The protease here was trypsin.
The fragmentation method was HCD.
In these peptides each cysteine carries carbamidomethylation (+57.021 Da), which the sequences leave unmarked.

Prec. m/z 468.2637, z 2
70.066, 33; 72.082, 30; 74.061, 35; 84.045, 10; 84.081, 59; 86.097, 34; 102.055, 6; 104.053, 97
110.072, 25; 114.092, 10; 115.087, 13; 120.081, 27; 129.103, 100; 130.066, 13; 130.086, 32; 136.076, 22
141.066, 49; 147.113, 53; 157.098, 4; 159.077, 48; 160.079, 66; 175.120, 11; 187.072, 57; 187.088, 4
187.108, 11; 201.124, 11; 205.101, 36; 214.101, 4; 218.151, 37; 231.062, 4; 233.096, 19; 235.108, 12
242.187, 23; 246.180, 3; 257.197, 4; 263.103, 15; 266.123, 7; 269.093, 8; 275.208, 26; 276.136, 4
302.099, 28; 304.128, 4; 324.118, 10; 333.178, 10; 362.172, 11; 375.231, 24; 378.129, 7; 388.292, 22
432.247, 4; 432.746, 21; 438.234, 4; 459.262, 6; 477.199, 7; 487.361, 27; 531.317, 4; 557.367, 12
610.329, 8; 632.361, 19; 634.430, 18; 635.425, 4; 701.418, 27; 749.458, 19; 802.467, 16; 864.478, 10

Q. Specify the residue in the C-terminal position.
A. Lysine, i.e. K.

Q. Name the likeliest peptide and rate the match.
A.
  ADDFVLKK (firm)

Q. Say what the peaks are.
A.
147.113  y1
275.208  y2
388.292  y3
487.361  y4
634.430  y5
749.458  y6
375.231  y6++
864.478  y7
432.746  y7++
187.072  b2
302.099  b3
129.103  y1-H2O
130.086  y1-NH3
257.197  y2-H2O
159.077  a2
459.262  parent-H2O++
362.172  internal DFV
378.129  internal DDF
477.199  internal DDFV
72.082  immonium V
84.081  immonium K-NH3
86.097  immonium L/I
120.081  immonium F